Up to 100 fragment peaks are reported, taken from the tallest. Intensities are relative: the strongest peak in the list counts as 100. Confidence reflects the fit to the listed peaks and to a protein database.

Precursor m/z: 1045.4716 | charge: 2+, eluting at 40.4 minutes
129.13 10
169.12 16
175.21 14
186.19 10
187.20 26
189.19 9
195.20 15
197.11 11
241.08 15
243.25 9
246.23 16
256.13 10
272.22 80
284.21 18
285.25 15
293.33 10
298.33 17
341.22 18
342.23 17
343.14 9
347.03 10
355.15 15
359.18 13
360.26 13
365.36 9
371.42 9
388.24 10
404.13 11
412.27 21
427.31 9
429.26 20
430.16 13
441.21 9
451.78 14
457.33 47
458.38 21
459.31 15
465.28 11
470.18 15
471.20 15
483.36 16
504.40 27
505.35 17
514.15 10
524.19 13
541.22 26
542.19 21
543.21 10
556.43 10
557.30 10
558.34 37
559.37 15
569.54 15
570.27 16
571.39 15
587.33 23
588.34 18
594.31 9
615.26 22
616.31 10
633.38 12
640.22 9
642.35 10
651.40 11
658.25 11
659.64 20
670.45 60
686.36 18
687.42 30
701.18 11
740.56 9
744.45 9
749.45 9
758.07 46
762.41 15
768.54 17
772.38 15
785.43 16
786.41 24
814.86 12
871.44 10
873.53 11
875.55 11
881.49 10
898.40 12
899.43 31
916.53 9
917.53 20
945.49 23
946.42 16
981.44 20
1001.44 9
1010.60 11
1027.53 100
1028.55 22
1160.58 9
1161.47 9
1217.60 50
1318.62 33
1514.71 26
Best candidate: GMGESNPVTGNTC(cam)DNVK(cam)PR
Match confidence: moderate, 75%
Measured neutral mass: 2088.929 Da
Annotated peaks: 175.21 = y1, 272.22 = y2, 457.33 = y3, 556.43 = y4, 670.45 = y5, 785.43 = y6, 945.49 = y7, 1160.58 = y9, 1217.60 = y10, 1318.62 = y11, 1514.71 = y13, 758.07 = y13(2+), 189.19 = b2, 246.23 = b3, 772.38 = b8, 873.53 = b9, 558.34 = b6-H2O, 1027.53 = b11-NH3, 744.45 = a8, 559.37 = b6-H2O+i, 946.42 = y7+i

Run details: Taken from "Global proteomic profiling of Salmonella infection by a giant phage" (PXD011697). Sampled organism(s): Salmonella phage SPN3US. Conditions of this sample: material: cells; medium: M9CA medium with glucose. The sample was digested using trypsin. Measurements were performed with Orbitrap Fusion Lumos as the instrument. Fragment masses are of low resolution, good to about 0.5 m/z.